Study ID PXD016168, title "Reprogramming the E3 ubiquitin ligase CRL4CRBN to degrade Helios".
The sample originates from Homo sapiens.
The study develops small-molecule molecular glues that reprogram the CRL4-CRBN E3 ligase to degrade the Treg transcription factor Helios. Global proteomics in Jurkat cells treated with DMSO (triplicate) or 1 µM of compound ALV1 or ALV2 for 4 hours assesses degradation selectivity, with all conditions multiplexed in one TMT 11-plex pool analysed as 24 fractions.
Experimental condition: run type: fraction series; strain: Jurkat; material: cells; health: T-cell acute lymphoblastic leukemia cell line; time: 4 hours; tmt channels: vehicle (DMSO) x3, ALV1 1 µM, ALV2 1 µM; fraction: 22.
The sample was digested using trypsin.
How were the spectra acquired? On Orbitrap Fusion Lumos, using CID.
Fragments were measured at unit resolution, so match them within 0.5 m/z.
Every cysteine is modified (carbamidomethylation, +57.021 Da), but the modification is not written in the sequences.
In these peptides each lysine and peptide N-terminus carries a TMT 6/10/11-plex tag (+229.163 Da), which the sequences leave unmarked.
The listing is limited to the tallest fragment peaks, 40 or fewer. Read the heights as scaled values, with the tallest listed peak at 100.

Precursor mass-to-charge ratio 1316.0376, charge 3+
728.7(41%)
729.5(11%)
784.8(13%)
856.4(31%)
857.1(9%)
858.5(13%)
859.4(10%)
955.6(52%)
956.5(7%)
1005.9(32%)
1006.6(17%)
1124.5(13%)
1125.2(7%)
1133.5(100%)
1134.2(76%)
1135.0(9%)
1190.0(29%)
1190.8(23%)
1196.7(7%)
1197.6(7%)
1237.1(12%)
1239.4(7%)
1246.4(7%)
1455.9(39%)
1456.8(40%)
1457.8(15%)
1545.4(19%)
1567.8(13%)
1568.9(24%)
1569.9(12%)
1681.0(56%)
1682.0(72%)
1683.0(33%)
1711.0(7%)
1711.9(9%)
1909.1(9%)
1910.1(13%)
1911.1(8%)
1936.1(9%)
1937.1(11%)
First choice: TQPSSQPLQSGQVLPSATPTPSAPPTSQQELQAK isolated at M+1 (55%); TQPSSQPLQSGQVLPSATPTPSAPPTSQQELQ(+0.98)AK (10%); TQPSSQPLQSGQVLPSATPTPSAPPTSQ(+0.98)QELQAK (10%); TQPSSQPLQSGQVLPSATPTPSAPPTSQQ(+0.98)ELQAK (10%); none of these (15%)
Measured neutral mass: 3945.091 Da (M+1 peak)
Matched peaks, assuming the first: [(1133.5, "y(20)(2+)"), (1682.0, "b(14)+i"), (1681.0, "b(14)"), (955.6, "b(7)"), (728.7, "y(11)(2+)"), (1456.8, "y(11)+i"), (1455.9, "y(11)"), (1005.9, "y(17)(2+)"), (1190.0, "y(21)(2+)"), (858.5, "b(6)"), (1567.8, "b(13)"), (1910.1, "y(16)+i"), (1937.1, "b(17)+i"), (1936.1, "b(17)"), (1711.9, "y(14)+i"), (1909.1, "y(16)"), (1711.0, "y(14)"), (956.5, "b(7)+i"), (1196.7, "b(9)"), (1239.4, "y(22)(2+)")]